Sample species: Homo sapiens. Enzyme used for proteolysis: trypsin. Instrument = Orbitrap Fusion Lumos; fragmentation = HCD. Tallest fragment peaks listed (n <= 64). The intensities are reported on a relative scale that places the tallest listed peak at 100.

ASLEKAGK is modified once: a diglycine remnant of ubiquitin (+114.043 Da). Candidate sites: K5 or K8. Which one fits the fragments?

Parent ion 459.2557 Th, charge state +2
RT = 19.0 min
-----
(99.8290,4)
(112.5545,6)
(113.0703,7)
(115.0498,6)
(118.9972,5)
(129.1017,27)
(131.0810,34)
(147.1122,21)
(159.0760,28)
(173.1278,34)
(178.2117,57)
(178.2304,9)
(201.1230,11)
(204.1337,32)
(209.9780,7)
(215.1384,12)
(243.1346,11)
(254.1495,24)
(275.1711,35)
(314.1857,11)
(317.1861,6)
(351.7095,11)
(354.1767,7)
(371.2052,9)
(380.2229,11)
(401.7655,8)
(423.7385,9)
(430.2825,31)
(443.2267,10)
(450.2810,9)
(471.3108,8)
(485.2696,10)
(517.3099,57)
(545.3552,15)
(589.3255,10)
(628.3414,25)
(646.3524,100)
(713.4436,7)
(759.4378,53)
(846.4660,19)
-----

Fits K5, not K8: y1 at 147.1122, y2 at 204.1337 and y3 at 275.1711. It is on K5, making the peptide ASLEK[+114.0429]AGK.

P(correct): 0.99
Marked peaks:
mz,ion
147.11,y1 +K
204.13,y2 +G
275.17,y3 +A
517.31,y4 +K[+114.0429]
646.35,y5 +E
759.44,y6 +L
380.22,y6++
846.47,y7 +S
423.74,y7++
159.08,b2 +AS
129.10,y1-H2O
628.34,y5-H2O
254.15,b3-H2O
131.08,a2
173.13,internal SL-CO
201.12,internal SL
215.14,internal LE-CO
243.13,internal LE
371.21,internal K[+114.0429]AG
443.23,internal EK[+114.0429]A
485.27,internal LEK[+114.0429]